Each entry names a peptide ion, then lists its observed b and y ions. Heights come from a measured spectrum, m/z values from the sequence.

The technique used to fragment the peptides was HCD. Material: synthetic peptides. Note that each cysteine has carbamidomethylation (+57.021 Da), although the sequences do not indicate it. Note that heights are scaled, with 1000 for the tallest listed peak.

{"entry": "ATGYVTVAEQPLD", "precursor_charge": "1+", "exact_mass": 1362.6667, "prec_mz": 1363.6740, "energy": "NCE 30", "peak_mz": [247.129,344.182,393.177,472.240,492.245,593.293,692.361,763.398,892.441,1020.500], "intensity": [276,1000,368,224,553,540,421,132,316,184], "ion": ["y2","y3","b4","y4","b5","b6","b7","b8","b9","b10"]}

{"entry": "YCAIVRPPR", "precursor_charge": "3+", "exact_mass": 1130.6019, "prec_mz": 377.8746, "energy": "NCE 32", "peak_mz": [175.119,263.166,272.172,312.701,324.101,369.224,404.761,484.777,525.326,624.394,737.478], "intensity": [310,20,40,80,20,260,680,1000,10,30,20], "ion": ["y1","y4++","y2","y5++","b2","y3","y7++","y8++","y4","y5","y6"]}

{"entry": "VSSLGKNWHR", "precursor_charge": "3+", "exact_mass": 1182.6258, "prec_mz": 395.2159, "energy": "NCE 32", "peak_mz": [175.119,187.108,306.654,312.178,370.701,399.212,455.754,498.257,499.270,542.786,612.300,740.395,797.417,910.501], "intensity": [610,180,30,320,150,650,390,440,470,580,930,200,1000,140], "ion": ["y1","b2","y4++","y2","y5++","y6++","y7++","y3","y8++","y9++","y4","y5","y6","y7"]}

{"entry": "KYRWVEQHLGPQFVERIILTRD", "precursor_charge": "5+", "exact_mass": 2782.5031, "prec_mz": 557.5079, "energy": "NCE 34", "peak_mz": [134.045,290.146,376.530,391.194,433.232,443.777,448.267,465.582,495.761,496.284,504.278,508.298,557.833,564.291,598.672,617.362,620.833,631.367,633.328,634.346,649.344,684.373,695.396,697.870,730.446,743.922,761.899,772.433,828.975,835.434,990.516], "intensity": [151,30,71,40,81,101,20,71,81,232,131,252,586,565,40,81,71,1000,40,61,131,30,384,141,40,434,61,909,151,30,61], "ion": ["y1","y2","b8+++","y3","b10+++","y7++","b3","b11+++","b7++","y12+++","y4","y8++","y9++","b8++","y15+++","y5","b9++","y10++","b15+++","b4","b10++","y17+++","y11++","b11++","y6","y12++","b12++","y13++","y14++","b13++","b7"]}

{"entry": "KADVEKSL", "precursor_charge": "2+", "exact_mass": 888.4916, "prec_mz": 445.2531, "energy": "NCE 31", "peak_mz": [132.102,200.139,219.134,315.166,347.229,379.706,414.235,476.271,543.277,671.372,690.367,761.404], "intensity": [433,167,1000,200,666,333,233,233,600,533,400,666], "ion": ["y1","b2","y2","b3","y3","b7++","b4","y4","b5","b6","y6","y7"]}

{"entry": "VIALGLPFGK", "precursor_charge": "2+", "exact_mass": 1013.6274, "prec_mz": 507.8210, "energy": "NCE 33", "peak_mz": [147.113,204.134,213.160,284.197,351.203,448.255,454.302,561.340,618.361,731.445,802.482,915.566], "intensity": [20,110,390,210,60,1000,10,60,330,200,710,40], "ion": ["y1","y2","b2","b3","y3","y4","b5","y5","y6","y7","y8","y9"]}

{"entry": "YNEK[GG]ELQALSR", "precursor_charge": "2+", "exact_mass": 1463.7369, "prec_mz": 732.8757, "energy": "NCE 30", "peak_mz": [175.119,262.151,278.114,375.235,407.156,446.272,529.801,574.331,594.323,649.294,651.344,687.415,778.337,816.457,891.421,1019.479,1058.595,1187.638,1301.681], "intensity": [190,380,350,220,130,570,160,510,220,120,150,680,80,1000,70,40,480,350,60], "ion": ["y1","y2","b2","y3","b3","y4","y8++","y5","y9++","b4","y10++","y6","b5","y7","b6","b7","y8","y9","y10"]}

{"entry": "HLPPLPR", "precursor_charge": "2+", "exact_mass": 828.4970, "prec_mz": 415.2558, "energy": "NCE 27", "peak_mz": [251.150,290.184,482.309,579.361,692.445], "intensity": [470,70,40,1000,40], "ion": ["b2","y5++","y4","y5","y6"]}

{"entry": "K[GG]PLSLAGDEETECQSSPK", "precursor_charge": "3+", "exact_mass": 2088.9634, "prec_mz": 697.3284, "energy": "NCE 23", "peak_mz": [147.113,244.166,331.198,340.198,353.663,362.721,391.232,418.184,418.230,448.745,453.282,468.708,513.267,533.229,540.314,546.288,577.788,597.751,628.312,653.398,655.264,692.833,706.319,719.294,724.435,772.849,781.457,819.352,835.361,836.878,880.394,896.484,923.910,924.420,936.409,1025.526,1065.452,1154.569,1194.494,1255.616,1366.543,1384.659], "intensity": [60,570,440,30,90,30,20,30,250,230,100,400,390,90,50,220,540,70,370,210,20,270,810,50,280,110,140,20,720,130,230,310,160,130,1000,280,350,240,60,50,30,40], "ion": ["y1","y2","y3","b2","y6++","b6++","b7++","y7++","y4","b8++","b3","y8++","b9++","y9++","b4","y5","b10++","y10++","b11++","b5","y11++","b12++","y6","y13++","b6","b13++","b7","y15++","y7","b14++","b15++","b8","b16++","y17++","y8","b9","y9","b10","y10","b11","y12","b12"]}

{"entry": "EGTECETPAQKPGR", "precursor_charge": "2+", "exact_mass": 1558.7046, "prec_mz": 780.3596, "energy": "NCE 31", "peak_mz": [175.119,187.071,232.140,288.119,329.193,377.222,417.162,427.746,457.288,492.267,572.282,577.192,585.347,636.804,656.384,687.328,706.235,715.838,753.437,807.283,854.484,975.372,983.527,1103.431,1143.557,1231.526,1272.600], "intensity": [50,40,40,50,740,40,50,20,240,20,140,30,80,100,60,100,40,90,1000,70,370,20,230,40,250,20,40], "ion": ["y1","b2","y2","b3","y3","y7++","b4","y8++","y4","y9++","y10++","b5","y5","y11++","y6","y12++","b6","y13++","y7","b7","y8","b9","y9","b10","y10","b11","y11"]}